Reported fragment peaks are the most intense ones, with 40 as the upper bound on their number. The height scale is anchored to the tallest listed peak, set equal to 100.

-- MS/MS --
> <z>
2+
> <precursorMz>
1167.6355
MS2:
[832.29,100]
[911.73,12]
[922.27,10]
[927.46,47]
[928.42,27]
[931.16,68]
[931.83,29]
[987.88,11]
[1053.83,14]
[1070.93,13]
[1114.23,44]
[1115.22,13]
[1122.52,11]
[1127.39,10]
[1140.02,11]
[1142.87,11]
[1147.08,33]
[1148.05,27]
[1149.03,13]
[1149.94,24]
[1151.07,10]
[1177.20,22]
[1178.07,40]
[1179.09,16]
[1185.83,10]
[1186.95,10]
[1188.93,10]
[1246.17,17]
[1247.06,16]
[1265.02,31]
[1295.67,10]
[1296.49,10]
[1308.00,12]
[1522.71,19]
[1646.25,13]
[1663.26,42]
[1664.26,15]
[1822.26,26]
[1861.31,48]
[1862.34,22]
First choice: VNFIPTPPGFPNPAGIALLDQR (prob. 0.60)
Measured neutral mass: 2333.256 Da
Peak labels: 1265.02 [y12], 1663.26 [y16], 832.29 [y16(2+)], 1861.31 [y18], 931.16 [y18(2+)], 987.88 [y19(2+)], 1070.93 [b10], 1053.83 [y10 or b10-NH3], 1149.94 [b11-H2O or y11-H2O], 1664.26 [y16 isotope], 1862.34 [y18 isotope]

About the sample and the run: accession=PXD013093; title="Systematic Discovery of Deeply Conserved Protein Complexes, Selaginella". Sampled organism(s): Selaginella moellendorffii. Sample details: run type: fraction series; material: green tissue; extract: native protein extract, size exclusion chromatography; fraction: SEC fraction 20. Digest: trypsin. The mass spectrometer was Orbitrap Fusion Lumos. Fragments were measured at unit resolution, so match them within 0.5 m/z.